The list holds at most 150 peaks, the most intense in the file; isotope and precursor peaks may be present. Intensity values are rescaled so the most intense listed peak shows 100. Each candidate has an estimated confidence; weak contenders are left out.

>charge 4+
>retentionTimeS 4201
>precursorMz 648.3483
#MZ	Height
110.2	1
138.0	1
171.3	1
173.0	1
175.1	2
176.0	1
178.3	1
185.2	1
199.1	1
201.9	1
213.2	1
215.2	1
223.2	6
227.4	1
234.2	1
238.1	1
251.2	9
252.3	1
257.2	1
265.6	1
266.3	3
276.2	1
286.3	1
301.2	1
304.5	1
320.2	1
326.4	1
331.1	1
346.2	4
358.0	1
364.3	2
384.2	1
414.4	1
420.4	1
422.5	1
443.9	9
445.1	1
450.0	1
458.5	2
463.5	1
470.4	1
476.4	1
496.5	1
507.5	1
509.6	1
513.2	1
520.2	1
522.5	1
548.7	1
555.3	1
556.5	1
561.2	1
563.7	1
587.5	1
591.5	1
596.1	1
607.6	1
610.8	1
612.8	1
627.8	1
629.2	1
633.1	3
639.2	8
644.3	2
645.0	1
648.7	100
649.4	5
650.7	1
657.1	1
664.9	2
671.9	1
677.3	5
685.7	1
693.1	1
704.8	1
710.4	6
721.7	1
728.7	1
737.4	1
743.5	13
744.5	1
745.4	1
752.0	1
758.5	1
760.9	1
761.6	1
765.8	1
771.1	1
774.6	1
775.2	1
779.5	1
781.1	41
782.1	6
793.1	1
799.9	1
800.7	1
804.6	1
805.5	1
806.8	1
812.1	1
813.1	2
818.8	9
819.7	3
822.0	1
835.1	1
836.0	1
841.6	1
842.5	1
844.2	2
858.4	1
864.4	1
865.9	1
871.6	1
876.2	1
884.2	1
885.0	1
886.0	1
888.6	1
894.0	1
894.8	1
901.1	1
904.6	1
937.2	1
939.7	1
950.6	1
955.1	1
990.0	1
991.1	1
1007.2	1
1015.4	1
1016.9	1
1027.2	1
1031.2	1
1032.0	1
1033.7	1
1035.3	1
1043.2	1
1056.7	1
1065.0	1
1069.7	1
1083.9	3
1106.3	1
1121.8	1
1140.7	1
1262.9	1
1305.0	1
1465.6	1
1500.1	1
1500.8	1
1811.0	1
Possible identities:
1. HLLVVDQVENDAREITLDQARR [high]
Elemental formula: C109H184N36O37
Calculated mass: 2589.3623 Da
Error: +0.7 ppm
Intensity explained: 33%
Backbone bonds with an ion: 9 of 21
Source protein: Transcription termination/antitermination protein NusA (nusA, A0A2N9AQV6)
Residues: 67-88
Taxon: Methylorubrum extorquens
Precursor neutral mass: 2589.364 Da
Residues the ladder does not order: V5-Q7, E9-D11, A12-D18, Q19-R21
Assignments: 175.1 [y1] | 265.6 [y4++] | 664.9 [y11++] | 844.2 [y14++] | 596.1 [y15+++] | 710.4 [y18+++] | 743.5 [y19+++] | 781.1 [y20+++] | 818.8 [y21+++] | 251.2 [b2] | 364.3 [b3] | 513.2 [y4-NH3] | 835.1 [y14-H2O++] | 346.2 [b3-H2O] | 223.2 [a2] | 443.9 [y11+++ or b8-H2O++]

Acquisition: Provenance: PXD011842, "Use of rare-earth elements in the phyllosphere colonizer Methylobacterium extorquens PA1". Source species: Methylorubrum extorquens PA1. Sample details: strain: PA1; material: bacterial cells. Peptides were generated by digestion with trypsin. Fragmentation by HCD; spectra measured on Orbitrap Fusion. Fragment m/z values are accurate only to about 0.5.